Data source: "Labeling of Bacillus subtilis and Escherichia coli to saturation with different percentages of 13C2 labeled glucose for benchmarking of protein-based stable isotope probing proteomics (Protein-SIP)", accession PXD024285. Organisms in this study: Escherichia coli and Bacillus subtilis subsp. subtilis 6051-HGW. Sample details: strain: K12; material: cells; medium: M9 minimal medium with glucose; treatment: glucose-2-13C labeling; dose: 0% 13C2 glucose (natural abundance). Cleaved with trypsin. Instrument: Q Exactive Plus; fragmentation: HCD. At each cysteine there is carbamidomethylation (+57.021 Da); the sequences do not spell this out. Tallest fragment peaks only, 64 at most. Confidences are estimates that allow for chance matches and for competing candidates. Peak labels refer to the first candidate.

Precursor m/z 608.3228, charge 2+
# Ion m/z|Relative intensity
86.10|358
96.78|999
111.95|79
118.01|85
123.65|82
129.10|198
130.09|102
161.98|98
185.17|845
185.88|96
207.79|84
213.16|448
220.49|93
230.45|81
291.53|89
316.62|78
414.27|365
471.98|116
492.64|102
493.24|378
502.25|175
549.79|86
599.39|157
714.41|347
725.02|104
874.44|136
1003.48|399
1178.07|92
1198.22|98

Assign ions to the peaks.
- Imm-L/I, 86.10
- y1-H2O+, 129.10
- y1-NH3+, 130.09
- a2+, 185.17
- b2+, 213.16
- y4+, 414.27
- y9-H2O++, 493.24
- y9++, 502.25
- y6+, 599.39
- y7+, 714.41
- y8+, 874.44
- y9+, 1003.48

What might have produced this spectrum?
- LVECN[Deamidated]GKPVAK - high